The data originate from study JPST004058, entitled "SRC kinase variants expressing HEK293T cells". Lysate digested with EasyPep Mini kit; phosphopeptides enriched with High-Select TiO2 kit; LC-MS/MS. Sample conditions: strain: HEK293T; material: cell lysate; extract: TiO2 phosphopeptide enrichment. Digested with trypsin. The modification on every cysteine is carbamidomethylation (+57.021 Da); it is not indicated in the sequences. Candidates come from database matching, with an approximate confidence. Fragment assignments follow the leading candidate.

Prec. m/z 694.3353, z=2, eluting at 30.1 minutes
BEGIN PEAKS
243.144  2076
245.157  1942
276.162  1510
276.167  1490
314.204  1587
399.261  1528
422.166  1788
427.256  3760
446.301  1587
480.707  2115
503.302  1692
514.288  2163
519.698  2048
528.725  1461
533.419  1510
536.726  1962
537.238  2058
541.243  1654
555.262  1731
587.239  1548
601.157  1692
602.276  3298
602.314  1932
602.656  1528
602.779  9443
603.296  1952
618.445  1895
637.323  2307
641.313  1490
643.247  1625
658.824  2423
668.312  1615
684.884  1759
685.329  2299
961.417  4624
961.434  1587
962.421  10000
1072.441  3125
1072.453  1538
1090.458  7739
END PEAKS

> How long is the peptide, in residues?
It has 11 residues.

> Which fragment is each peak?
- y8, 1090.458
- y7, 961.417
- b4, 427.256
- y9^2+, 602.276
- y8-18, 1072.441
- y10^2+, 658.824
- prec-18^2+, 685.329
- b5, 514.288
- y8-18^2+, 536.726
- a4, 399.261
- y2, 276.167

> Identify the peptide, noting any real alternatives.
{"ALIESY[Phospho]QNLTR": "99%"}